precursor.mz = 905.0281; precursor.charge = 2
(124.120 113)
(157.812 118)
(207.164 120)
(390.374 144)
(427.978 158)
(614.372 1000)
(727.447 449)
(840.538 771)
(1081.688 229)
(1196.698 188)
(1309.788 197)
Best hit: GSLEILDQLLLPLQTR, 90%
Molecular formula: C81H141N21O25 | Share of listed intensity explained: 81% | Cleavages seen: 6 of 15 | Stretches of unproven order: G1-I5, Q8-L9, P12-R16
Identified fragments:
614.372 y5+
840.538 y7+
727.447 y6+
1081.688 y9+
1309.788 y11+
1196.698 y10+

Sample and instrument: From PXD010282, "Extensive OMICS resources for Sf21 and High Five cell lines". Species listed for the study: Spodoptera frugiperda and Trichoplusia ni. The sample: strain: High Five; material: cells; extract: tryptic peptides, high pH reversed-phase prefractionated; method: MaxQuant Andromeda peak list, HCD FTMS. Cleaved with trypsin. Fragment peaks have been charge-reduced to 1+ wherever their charge could be determined.